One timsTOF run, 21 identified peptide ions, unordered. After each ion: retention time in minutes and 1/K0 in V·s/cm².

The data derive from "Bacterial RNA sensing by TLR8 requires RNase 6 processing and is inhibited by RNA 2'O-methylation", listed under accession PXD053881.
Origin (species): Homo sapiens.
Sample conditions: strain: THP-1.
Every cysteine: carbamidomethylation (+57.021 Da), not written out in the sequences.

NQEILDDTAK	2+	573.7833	17.7	0.908
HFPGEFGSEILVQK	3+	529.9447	60.2	0.839
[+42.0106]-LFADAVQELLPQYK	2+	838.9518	93.0	1.070
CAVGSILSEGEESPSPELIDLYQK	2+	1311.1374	82.4	1.314
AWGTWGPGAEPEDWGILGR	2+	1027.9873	85.9	1.172
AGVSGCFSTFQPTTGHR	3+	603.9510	39.2	0.843
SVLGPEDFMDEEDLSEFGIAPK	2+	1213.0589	88.4	1.275
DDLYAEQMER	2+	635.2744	32.6	0.924
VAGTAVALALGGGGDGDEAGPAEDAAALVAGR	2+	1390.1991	84.4	1.388
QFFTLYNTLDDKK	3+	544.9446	64.4	0.832
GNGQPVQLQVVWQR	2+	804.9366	62.9	1.048
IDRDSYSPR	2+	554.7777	8.2	0.890
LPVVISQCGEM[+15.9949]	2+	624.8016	52.2	0.896
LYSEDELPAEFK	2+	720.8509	58.5	0.982
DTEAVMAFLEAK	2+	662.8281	80.6	0.993
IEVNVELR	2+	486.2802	43.3	0.831
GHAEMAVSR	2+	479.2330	6.1	0.796
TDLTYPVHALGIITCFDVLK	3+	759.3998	89.4	0.914
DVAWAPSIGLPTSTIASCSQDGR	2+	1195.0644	82.3	1.269
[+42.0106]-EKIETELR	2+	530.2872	24.6	0.851
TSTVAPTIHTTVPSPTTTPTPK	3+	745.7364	42.5	0.903